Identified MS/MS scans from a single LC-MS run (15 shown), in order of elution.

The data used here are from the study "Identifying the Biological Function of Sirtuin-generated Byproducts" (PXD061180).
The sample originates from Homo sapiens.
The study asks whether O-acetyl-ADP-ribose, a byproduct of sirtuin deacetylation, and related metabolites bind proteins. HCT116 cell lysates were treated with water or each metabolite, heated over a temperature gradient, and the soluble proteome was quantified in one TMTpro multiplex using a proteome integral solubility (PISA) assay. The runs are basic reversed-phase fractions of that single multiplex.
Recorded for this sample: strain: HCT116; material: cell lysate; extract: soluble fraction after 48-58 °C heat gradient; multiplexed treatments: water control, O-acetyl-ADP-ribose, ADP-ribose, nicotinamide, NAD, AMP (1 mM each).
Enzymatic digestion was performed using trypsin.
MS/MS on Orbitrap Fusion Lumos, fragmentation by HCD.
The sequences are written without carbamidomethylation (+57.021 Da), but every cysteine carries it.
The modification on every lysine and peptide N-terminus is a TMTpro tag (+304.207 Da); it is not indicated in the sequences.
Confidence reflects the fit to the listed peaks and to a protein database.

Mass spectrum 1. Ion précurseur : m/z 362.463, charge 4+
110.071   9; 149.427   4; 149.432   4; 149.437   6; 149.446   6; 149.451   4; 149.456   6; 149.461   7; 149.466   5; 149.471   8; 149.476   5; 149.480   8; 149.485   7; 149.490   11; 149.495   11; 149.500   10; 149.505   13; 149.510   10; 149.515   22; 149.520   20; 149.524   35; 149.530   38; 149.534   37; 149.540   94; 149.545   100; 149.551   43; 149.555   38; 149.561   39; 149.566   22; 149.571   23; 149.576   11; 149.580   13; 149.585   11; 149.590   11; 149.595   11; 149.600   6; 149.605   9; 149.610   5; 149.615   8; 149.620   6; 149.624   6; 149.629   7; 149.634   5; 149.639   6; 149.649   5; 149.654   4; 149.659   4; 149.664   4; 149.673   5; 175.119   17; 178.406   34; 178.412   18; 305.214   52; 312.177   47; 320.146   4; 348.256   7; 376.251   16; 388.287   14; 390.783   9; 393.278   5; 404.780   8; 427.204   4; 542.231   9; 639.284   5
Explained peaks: 305.214 -> intact tag; 312.177 -> y2; 175.119 -> y1; 376.251 -> b1; 110.071 -> imm. H; 542.231 -> y4; 404.780 -> b2(2+); 348.256 -> a1; 639.284 -> y5; 320.146 -> y5(2+); 427.204 -> y3
Candidate: AKPDDHR 90%
PTMs: only the fixed ones | Elemental formula: C50[13C]14H105N15[15N]4O18

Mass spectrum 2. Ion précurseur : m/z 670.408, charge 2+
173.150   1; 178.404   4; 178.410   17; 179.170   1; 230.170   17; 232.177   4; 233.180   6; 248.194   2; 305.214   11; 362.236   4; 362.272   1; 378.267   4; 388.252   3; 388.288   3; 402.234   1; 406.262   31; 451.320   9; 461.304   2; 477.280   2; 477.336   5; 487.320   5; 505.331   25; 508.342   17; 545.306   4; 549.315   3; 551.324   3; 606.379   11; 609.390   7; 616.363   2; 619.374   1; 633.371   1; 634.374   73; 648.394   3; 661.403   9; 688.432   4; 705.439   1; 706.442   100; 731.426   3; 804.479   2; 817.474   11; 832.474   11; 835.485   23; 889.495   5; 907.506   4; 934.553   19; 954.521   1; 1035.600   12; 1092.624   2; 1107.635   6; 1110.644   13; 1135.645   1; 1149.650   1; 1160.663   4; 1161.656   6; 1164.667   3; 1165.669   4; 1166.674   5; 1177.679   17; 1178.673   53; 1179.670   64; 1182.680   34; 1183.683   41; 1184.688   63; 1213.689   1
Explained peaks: 706.442 -> y4; 634.374 -> b3; 406.262 -> b1; 505.331 -> b2; 835.485 -> y5; 934.553 -> y6; 508.342 -> y2; 817.474 -> y5-H2O; 606.379 -> a3; 305.214 -> intact tag; 832.474 -> b5; 661.403 -> precursor-H2O(2+); 451.320 -> y1; 609.390 -> y3; 889.495 -> b6; 487.320 -> b2-H2O; 477.336 -> a2; 378.267 -> a1; 688.432 -> y4-H2O; 731.426 -> b4; 616.363 -> b3-H2O; 804.479 -> a5
Candidate: TVEPTGK 99%
PTMs: only the fixed ones | Elemental formula: C47[13C]14H104N10[15N]4O18

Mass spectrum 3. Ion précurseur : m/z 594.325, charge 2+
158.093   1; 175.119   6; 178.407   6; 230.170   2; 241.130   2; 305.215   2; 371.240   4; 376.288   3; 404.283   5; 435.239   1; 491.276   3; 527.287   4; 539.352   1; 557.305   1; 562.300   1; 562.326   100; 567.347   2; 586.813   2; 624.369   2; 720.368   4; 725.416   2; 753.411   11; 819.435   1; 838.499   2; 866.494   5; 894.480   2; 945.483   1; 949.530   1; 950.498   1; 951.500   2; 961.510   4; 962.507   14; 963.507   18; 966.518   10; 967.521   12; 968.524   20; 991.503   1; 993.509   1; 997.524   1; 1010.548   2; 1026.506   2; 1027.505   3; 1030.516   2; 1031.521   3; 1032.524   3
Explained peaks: 562.326 -> precursor-CH4SO(2+); 753.411 -> b4; 175.119 -> y1; 404.283 -> b1; 866.494 -> b5; 371.240 -> y3-CH4SO; 720.368 -> y6-CH4SO; 376.288 -> a1; 725.416 -> a4; 624.369 -> b3; 838.499 -> a5; 567.347 -> b2; 305.215 -> intact tag; 539.352 -> a2; 949.530 -> b6-CH4SO; 158.093 -> y1-NH3; 435.239 -> y3; 557.305 -> y5-CH4SO
Candidate: VYGELM(ox)R 90%
PTMs: oxidation on M6 | Elemental formula: C46[13C]7H87N11[15N]2O15S

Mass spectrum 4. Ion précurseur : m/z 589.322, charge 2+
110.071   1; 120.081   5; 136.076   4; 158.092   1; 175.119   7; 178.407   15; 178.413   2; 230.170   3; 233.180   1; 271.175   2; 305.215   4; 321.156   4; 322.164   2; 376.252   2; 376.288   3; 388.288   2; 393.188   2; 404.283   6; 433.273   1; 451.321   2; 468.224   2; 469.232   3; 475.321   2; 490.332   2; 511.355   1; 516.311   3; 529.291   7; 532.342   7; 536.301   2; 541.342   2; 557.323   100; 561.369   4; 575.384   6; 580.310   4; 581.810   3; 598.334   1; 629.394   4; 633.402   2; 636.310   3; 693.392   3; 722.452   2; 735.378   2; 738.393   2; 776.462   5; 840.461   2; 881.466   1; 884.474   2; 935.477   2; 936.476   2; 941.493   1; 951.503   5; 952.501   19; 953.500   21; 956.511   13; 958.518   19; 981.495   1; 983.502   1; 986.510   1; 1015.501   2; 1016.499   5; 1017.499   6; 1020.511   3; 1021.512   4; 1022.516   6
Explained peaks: 557.323 -> precursor-CH4SO(2+); 175.119 -> y1; 120.081 -> imm. F; 776.462 -> b5-CH4SO; 136.076 -> imm. Y; 629.394 -> b4-CH4SO; 305.215 -> intact tag; 321.156 -> y2-NH3; 580.310 -> b3; 693.392 -> b4; 516.311 -> b3-CH4SO; 376.252 -> b1; 468.224 -> y3-NH3; 840.461 -> b5; 738.393 -> y6-CH4SO; 393.188 -> y6-NH3(2+); 158.092 -> y1-NH3; 433.273 -> b2; 598.334 -> y4
Candidate: AGM(ox)IFYR 90%
PTMs: oxidation on M3 | Elemental formula: C48[13C]7H85N11[15N]2O13S

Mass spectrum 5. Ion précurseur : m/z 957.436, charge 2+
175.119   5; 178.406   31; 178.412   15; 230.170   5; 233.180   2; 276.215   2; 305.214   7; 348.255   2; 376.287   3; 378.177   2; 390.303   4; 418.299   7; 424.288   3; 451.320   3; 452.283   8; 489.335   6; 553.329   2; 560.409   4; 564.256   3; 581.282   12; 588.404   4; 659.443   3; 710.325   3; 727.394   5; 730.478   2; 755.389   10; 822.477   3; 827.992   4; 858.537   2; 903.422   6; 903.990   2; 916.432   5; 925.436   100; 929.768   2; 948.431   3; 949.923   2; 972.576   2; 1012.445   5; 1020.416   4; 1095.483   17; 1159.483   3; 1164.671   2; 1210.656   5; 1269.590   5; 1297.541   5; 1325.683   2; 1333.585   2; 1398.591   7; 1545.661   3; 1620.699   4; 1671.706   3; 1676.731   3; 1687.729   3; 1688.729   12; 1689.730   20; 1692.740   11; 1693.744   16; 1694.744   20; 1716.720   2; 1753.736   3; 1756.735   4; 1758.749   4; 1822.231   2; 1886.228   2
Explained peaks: 925.436 -> precursor-CH4SO(2+); 1095.483 -> y9-CH4SO; 581.282 -> y4; 755.389 -> b4; 452.283 -> b1; 1398.591 -> y12-CH4SO; 305.214 -> intact tag; 1297.541 -> y11-CH4SO; 175.119 -> y1; 727.394 -> a4; 1269.590 -> b9-CH4SO; 1012.445 -> y8; 424.288 -> a1; 1159.483 -> y9; 564.256 -> y4-NH3; 948.431 -> precursor-H2O(2+); 710.325 -> y5; 553.329 -> b2; 378.177 -> y3-NH3; 1333.585 -> b9
Candidate: FTSDM(ox)SNTEWGYR 90%
PTMs: oxidation on M5 | Elemental formula: C77[13C]7H121N19[15N]2O28S

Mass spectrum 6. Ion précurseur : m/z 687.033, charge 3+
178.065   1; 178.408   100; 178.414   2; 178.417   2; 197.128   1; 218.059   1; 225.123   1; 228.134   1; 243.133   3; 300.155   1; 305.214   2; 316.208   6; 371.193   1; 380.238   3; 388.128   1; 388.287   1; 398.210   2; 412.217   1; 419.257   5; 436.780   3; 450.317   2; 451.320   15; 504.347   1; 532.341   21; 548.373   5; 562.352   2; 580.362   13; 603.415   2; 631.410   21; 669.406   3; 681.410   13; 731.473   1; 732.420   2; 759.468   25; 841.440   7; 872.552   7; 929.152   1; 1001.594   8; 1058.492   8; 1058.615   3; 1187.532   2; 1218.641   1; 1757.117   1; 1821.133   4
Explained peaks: 759.468 -> b4; 532.341 -> b2; 631.410 -> b3; 451.320 -> y1; 681.410 -> y3; 580.362 -> y2; 1058.492 -> y6; 1001.594 -> b6; 841.440 -> y4; 872.552 -> b5; 419.257 -> b1; 1058.615 -> b7; 243.133 -> int LE; 603.415 -> a3; 562.352 -> y2-H2O; 1187.532 -> y7; 305.214 -> intact tag; 412.217 -> y4-H2O(2+); 225.123 -> int LE-H2O; 504.347 -> a2; 228.134 -> int VQ; 371.193 -> int QLE; 1218.641 -> b8; 218.059 -> int GC; 731.473 -> a4; 300.155 -> int LEG
Candidate: NLVQLEGCCTEK 99%
PTMs: only the fixed ones | Elemental formula: C74[13C]14H149N19[15N]4O28S2

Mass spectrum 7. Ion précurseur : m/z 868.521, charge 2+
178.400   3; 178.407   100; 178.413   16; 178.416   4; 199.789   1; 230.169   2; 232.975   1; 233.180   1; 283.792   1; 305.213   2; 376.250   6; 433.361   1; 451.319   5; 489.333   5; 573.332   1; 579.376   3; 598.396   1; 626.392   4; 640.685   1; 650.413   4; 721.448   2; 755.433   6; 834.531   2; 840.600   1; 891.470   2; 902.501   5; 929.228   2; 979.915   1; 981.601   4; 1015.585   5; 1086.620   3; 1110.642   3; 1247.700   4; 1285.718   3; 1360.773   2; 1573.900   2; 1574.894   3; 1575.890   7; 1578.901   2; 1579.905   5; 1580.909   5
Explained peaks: 376.250 -> b1; 755.433 -> b4; 489.333 -> b2; 1015.585 -> b6; 451.319 -> y1; 902.501 -> b5; 981.601 -> y6; 1247.700 -> y8; 650.413 -> y3; 626.392 -> b3; 1086.620 -> b7; 1110.642 -> y7; 579.376 -> y2; 1285.718 -> b9; 721.448 -> y4; 305.213 -> intact tag; 834.531 -> y5; 1360.773 -> y9; 598.396 -> a3
Candidate: AIHEFLAAQK 99%
PTMs: only the fixed ones | Elemental formula: C68[13C]14H132N16[15N]4O20

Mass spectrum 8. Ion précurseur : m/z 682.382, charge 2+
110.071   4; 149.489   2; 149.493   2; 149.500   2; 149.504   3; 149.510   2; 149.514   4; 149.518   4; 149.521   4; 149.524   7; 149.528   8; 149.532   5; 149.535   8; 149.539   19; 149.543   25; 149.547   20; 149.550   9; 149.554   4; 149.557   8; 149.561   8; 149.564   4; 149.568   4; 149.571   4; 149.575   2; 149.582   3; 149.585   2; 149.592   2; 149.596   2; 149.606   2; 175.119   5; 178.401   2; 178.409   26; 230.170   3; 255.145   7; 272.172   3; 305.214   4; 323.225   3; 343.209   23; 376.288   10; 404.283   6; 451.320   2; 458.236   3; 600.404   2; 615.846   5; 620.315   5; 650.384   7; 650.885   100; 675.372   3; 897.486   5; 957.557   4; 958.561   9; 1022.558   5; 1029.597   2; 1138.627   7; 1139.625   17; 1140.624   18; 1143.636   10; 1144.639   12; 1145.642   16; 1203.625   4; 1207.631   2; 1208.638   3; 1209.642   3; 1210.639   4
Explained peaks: 343.209 -> y3; 376.288 -> a1; 255.145 -> y2-NH3; 650.384 -> precursor-CH4SO(2+); 404.283 -> b1; 175.119 -> y1; 305.214 -> intact tag; 957.557 -> b6-CH4SO; 458.236 -> y4; 272.172 -> y2; 600.404 -> b3-CH4SO
Candidate: VM(ox)LLEDAPR 90%
PTMs: oxidation on M2 | Elemental formula: C53[13C]7H103N13[15N]2O18S

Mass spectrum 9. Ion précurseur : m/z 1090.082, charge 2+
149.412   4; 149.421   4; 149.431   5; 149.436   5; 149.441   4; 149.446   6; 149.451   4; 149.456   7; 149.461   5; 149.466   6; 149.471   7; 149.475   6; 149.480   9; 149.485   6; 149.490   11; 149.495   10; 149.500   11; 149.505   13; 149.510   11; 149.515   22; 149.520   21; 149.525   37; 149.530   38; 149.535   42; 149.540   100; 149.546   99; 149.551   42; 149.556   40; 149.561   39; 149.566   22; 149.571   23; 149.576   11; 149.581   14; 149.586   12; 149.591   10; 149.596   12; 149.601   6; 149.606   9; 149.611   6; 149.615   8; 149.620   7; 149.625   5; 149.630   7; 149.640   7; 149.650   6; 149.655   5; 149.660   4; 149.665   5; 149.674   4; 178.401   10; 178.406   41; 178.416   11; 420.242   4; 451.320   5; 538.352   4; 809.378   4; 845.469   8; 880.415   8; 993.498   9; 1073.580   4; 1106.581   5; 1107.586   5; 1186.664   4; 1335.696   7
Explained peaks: 993.498 -> b6; 880.415 -> b5; 845.469 -> y5; 451.320 -> y1; 1107.586 -> b7 isotope; 1106.581 -> b7; 538.352 -> y2; 420.242 -> b1; 809.378 -> b4; 1186.664 -> y8; 1073.580 -> y7
Candidate: DCTQAILLDGSYSK 90%
PTMs: only the fixed ones | Elemental formula: C82[13C]14H157N19[15N]4O31S

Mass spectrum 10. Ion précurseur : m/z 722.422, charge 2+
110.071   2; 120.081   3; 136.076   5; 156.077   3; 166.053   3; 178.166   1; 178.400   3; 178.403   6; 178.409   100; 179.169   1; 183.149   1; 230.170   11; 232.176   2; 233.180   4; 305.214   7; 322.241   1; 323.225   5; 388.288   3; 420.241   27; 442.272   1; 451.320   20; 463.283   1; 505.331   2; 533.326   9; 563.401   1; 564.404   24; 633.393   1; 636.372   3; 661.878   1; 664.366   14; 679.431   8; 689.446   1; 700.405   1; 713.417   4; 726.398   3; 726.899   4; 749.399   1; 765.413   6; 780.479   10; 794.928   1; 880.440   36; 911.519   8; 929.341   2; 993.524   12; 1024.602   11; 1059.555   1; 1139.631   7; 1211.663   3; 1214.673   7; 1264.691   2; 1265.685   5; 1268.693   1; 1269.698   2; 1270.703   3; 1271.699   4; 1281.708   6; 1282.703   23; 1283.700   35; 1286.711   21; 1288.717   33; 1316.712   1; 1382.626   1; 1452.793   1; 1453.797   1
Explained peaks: 880.440 -> b5; 420.241 -> b1; 564.404 -> y2; 451.320 -> y1; 664.366 -> b3; 993.524 -> b6; 1024.602 -> y6; 780.479 -> y4; 533.326 -> b2; 911.519 -> y5; 679.431 -> y3; 305.214 -> intact tag; 765.413 -> b4; 713.417 -> precursor-H2O(2+); 636.372 -> a3; 505.331 -> a2
Candidate: DLMTDLK 99%
PTMs: only the fixed ones | Elemental formula: C51[13C]14H112N10[15N]4O19S

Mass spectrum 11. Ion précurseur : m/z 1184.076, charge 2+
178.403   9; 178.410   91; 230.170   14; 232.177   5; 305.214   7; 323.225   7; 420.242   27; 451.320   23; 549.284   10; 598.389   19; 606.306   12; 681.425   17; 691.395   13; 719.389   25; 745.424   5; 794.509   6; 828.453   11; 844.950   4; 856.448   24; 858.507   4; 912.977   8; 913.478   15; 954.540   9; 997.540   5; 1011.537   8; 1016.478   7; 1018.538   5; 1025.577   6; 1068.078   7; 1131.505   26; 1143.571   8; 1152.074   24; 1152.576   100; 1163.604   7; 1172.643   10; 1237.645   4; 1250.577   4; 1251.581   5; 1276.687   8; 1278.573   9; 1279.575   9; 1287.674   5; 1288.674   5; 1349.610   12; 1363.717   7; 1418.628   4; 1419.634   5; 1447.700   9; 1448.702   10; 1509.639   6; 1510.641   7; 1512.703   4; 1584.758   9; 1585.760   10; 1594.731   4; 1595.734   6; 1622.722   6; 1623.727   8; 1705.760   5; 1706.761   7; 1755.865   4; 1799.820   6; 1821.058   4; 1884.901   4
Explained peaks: 420.242 -> b1; 1131.505 -> b7; 719.389 -> b4; 1152.074 -> precursor-CH4SO(2+); 856.448 -> b5; 451.320 -> y1; 598.389 -> y2; 681.425 -> y3-CH4SO; 691.395 -> a4; 606.306 -> b3; 1349.610 -> b9; 828.453 -> a5; 1172.643 -> y7-CH4SO; 1585.760 -> y10-CH4SO isotope; 549.284 -> b2; 1448.702 -> y9-CH4SO isotope; 1279.575 -> b8 isotope; 1278.573 -> b8; 954.540 -> y5-CH4SO; 1584.758 -> y10-CH4SO; 1447.700 -> y9-CH4SO; 1623.727 -> b11 isotope; 1510.641 -> b10 isotope; 305.214 -> intact tag; 1706.761 -> b12-CH4SO isotope; 1016.478 -> b6; 1025.577 -> y6-CH4SO; 1622.722 -> b11; 1595.734 -> a11 isotope; 794.509 -> y4-CH4SO; 1509.639 -> b10; 1705.760 -> b12-CH4SO; 1288.674 -> y8-CH4SO isotope; 745.424 -> y3; 1287.674 -> y8-CH4SO; 1018.538 -> y5; 1251.581 -> a8 isotope; 1594.731 -> a11; 1250.577 -> a8; 858.507 -> y4
Candidate: DEGLHCDFACLM(ox)FK 99%
PTMs: oxidation on M12 | Elemental formula: C91[13C]14H161N21[15N]4O30S3

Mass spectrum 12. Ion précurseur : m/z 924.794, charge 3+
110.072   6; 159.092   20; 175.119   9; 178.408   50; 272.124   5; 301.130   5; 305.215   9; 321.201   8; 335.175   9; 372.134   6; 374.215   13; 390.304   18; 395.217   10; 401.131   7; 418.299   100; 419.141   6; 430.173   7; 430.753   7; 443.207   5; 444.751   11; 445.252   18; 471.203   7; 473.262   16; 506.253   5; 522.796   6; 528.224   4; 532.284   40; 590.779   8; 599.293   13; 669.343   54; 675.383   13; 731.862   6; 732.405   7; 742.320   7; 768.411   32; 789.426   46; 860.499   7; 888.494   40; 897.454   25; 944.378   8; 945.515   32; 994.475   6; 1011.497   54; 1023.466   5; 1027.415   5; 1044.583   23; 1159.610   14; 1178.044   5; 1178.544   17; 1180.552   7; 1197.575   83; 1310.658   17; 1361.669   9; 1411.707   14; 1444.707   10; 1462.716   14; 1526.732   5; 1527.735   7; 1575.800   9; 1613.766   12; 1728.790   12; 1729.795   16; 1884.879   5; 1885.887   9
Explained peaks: 418.299 -> b1; 1197.575 -> y11; 669.343 -> y7; 1011.497 -> y10; 789.426 -> b5; 888.494 -> b6; 532.284 -> y6; 768.411 -> y8; 945.515 -> b7; 897.454 -> y9; 1044.583 -> b8; 159.092 -> imm. W; 445.252 -> y5; 390.304 -> a1; 1310.658 -> y12; 1729.795 -> y16 isotope; 1462.716 -> b12; 1411.707 -> y13; 1159.610 -> b9; 675.383 -> b3; 374.215 -> y4; 599.293 -> y11(2+); 1728.790 -> y16; 1613.766 -> y15; 1444.707 -> b12-H2O; 1575.800 -> b13; 1885.887 -> y18 isotope; 335.175 -> y7(2+); 305.215 -> intact tag; 175.119 -> y1; 1361.669 -> b11; 590.779 -> y11-NH3(2+); 430.173 -> int WNE; 732.405 -> b4; 471.203 -> int PCGGV; 860.499 -> a6; 1527.735 -> y14 isotope; 1180.552 -> y11-NH3; 994.475 -> y10-NH3; 110.072 -> imm. H; 419.141 -> int DSDT; 372.134 -> int PCGG; 1884.879 -> y18; 1526.732 -> y14; 506.253 -> y10(2+); 272.124 -> int GVD; 301.130 -> int WN; 1178.044 -> y23(2+); 528.224 -> int PCGGVG
Candidate: LPCGGVGVDSDTIWNEVHSAGAAR 99%
PTMs: only the fixed ones | Elemental formula: C112[13C]7H187N33[15N]2O39S

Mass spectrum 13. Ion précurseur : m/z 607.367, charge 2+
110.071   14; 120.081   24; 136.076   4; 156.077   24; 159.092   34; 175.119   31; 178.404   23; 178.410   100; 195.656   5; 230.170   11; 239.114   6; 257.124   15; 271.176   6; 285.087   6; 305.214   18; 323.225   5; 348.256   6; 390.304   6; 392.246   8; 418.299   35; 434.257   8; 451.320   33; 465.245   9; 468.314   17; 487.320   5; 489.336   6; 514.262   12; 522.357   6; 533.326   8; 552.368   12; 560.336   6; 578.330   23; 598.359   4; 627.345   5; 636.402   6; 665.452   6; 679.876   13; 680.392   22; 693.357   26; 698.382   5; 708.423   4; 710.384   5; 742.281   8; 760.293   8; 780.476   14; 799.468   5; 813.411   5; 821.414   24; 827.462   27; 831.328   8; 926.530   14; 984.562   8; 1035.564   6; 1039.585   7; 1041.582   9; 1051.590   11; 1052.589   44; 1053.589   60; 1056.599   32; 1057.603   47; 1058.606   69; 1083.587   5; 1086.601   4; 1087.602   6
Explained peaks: 175.119 -> y1; 827.462 -> b4; 120.081 -> imm. F; 680.392 -> b3; 305.214 -> intact tag; 780.476 -> y6; 926.530 -> b5; 434.257 -> b1; 533.326 -> b2; 271.176 -> y2-NH3; 799.468 -> a4; 598.359 -> precursor-H2O(2+)
Candidate: EVFFVIR 95%
PTMs: only the fixed ones | Elemental formula: C53[13C]7H93N11[15N]2O13

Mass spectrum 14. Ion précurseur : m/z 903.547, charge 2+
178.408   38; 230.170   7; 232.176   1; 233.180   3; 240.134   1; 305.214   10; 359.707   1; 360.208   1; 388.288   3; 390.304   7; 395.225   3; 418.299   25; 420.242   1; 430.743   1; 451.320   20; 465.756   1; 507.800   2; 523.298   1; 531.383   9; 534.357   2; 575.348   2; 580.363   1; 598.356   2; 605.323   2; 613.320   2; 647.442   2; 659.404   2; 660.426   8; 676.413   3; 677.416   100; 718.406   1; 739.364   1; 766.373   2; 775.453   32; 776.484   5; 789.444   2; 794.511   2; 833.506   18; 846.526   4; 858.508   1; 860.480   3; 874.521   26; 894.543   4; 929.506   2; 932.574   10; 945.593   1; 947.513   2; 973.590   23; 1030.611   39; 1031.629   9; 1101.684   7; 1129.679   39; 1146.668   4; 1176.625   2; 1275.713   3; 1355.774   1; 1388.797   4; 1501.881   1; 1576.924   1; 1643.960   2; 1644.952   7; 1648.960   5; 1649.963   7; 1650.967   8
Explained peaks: 677.416 -> y3; 1030.611 -> b7; 1129.679 -> b8; 775.453 -> b4; 874.521 -> b5; 418.299 -> b1; 973.590 -> b6; 451.320 -> y1; 833.506 -> y5; 305.214 -> intact tag; 932.574 -> y6; 531.383 -> b2; 660.426 -> b3; 1101.684 -> a8; 390.304 -> a1; 776.484 -> y4; 846.526 -> a5; 1388.797 -> y10; 1146.668 -> y8; 894.543 -> precursor-H2O(2+); 1275.713 -> y9; 659.404 -> y3-H2O; 1355.774 -> b10; 580.363 -> y2; 945.593 -> a6
Candidate: ILEDVVGVPEK 99%
PTMs: only the fixed ones | Elemental formula: C70[13C]14H142N14[15N]4O24

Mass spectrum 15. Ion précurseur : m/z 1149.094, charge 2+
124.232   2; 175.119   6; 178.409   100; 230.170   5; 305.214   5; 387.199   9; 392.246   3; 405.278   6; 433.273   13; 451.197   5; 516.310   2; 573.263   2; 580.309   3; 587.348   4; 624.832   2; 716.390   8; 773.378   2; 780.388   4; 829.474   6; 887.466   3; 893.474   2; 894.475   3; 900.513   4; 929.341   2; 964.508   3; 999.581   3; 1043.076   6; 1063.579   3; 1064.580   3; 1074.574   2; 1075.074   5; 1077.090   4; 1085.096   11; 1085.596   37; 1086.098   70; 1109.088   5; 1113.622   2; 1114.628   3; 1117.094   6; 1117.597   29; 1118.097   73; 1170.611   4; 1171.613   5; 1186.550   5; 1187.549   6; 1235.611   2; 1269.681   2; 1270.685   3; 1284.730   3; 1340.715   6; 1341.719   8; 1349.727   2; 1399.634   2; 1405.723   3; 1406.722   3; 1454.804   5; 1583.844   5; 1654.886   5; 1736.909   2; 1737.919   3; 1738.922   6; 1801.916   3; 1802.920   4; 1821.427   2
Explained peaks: 433.273 -> b1; 387.199 -> y3-CH4SO; 1341.719 -> y13-CH4SO isotope; 716.390 -> b4-CH4SO; 405.278 -> a1; 175.119 -> y1; 1340.715 -> y13-CH4SO; 829.474 -> b5-CH4SO; 1117.094 -> precursor-CH4SO(2+); 305.214 -> intact tag; 451.197 -> y3; 1171.613 -> y11-CH4SO isotope; 900.513 -> b6-CH4SO; 780.388 -> b4; 1170.611 -> y11-CH4SO; 587.348 -> b3-CH4SO; 964.508 -> b6; 1064.580 -> b7 isotope; 999.581 -> b7-CH4SO; 1063.579 -> b7; 580.309 -> b2; 1270.685 -> y12-CH4SO isotope; 1114.628 -> b8-CH4SO isotope; 773.378 -> y7-CH4SO; 573.263 -> y5-CH4SO; 516.310 -> b2-CH4SO; 1269.681 -> y12-CH4SO; 893.474 -> b5; 1113.622 -> b8-CH4SO
Candidate: QM(ox)AEIAVNAVLTVADM(ox)ER 90%
PTMs: oxidation on M2 and oxidation on M16 | Elemental formula: C90[13C]7H166N24[15N]2O33S2